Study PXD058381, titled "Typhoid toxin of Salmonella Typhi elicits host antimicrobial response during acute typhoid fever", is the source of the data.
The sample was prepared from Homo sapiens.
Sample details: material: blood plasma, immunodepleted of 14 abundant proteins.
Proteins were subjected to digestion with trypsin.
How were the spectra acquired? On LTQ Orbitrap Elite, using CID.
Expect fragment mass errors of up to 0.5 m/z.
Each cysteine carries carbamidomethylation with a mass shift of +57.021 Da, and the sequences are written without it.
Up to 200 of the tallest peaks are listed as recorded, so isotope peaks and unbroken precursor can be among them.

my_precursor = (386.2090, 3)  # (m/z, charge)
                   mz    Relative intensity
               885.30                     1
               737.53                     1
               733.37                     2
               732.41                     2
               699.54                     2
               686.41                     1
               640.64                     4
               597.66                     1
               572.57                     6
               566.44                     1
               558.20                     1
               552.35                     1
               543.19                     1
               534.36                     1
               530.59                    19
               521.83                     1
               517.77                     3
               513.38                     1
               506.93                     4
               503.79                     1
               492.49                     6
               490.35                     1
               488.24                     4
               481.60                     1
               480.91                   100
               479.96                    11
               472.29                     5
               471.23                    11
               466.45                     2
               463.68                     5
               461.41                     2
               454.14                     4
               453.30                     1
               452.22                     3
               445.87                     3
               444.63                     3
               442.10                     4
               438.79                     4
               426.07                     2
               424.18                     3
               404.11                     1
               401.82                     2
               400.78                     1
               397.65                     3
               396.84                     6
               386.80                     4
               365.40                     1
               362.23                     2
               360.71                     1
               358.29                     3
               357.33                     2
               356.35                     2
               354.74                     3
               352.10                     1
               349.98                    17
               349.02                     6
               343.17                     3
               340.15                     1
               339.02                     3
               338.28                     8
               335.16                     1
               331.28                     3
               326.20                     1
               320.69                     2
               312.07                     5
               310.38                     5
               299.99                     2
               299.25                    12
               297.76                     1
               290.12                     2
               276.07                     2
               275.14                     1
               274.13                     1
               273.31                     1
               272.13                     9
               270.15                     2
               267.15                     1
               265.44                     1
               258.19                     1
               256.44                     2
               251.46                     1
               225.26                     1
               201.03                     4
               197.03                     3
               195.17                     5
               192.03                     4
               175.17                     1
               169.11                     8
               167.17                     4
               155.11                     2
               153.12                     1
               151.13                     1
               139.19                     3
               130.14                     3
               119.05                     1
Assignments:
- 169.11: a2
- 197.03: b2
- 272.13: y2
- 312.07: b3
- 471.23: y4
- 480.91: y8++
- 530.59: y9++
Interpretation: PVDICTAKPR [high]
PTMs: only the fixed ones
Molecular formula: C49H85N15O15S
Precursor mass error: -1.6 ppm
Explained intensity: 39%
Bond coverage: 5 of 9
Protein match: Antithrombin-III (SERPINC1, P01008)
Peptide ends: one end was not made by the enzyme
Order not shown by the fragments: I4-T6, A7-K8, P9-R10